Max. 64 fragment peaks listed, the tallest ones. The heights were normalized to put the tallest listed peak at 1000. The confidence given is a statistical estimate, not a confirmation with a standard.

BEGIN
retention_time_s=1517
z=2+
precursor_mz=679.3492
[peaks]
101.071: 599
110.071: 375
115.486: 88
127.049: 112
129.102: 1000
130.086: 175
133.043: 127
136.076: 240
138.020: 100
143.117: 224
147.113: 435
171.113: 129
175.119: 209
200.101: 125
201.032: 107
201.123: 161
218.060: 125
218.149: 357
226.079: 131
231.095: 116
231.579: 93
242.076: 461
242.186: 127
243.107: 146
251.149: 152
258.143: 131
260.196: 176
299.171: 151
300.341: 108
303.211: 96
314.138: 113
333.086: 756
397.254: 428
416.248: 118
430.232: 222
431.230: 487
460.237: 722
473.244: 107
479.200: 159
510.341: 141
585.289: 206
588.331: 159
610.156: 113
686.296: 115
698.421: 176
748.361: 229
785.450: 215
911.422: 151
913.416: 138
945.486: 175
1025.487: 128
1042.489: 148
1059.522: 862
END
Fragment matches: y(1) +K 147.11, y(2) +L 260.20, y(3) +H 397.25, y(4) +L 510.34, y(6) +ST 698.42, y(7) +S 785.45, y(8) +C(+57.02) 945.49, y(8)^2 473.24, y(9) +N 1059.52, b(2) +VA 171.11, b(3) +Q 299.17, y(1)-H2O 129.10, y(1)-NH3 130.09, y(2)-H2O 242.19, y(9)-NH3 1042.49, y(10)-H2O^2 585.29, a(2) 143.12, Imm-Q 101.07, Imm-H 110.07, Imm-C(cam) 133.04
Top candidate: VAQNC(+57.02)SSTLHLK
Confidence: high, 99%
PTMs: carbamidomethylation on C5 | Elemental formula: C56H96N18O19S | Precursor mass error: +1.4 ppm | Cleavages seen: 9 of 11 | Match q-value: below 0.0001 | Protein match: NBR1 (MEDL_39668, A0A8S3T7U4) | Precursor neutral mass: 1356.684 Da | Residues the ladder does not order: V1-A2, S7-T8
Likely co-fragmented peptide: GC(+57.02)DLYC(+57.02)KPSEK, charge 2, m/z 678.80; its peaks: b(2) 218.06, b(3) 333.09, y(4) 460.24, y(5) 588.33, y(6) 748.36, y(7) 911.42

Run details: The sample material stems from Mytilus edulis. Sample details: material: digestive gland mitochondria; extract: phosphoprotein enrichment; treatment: normoxic control. Protein cleavage by trypsin. Mass spectrometer used: Q Exactive.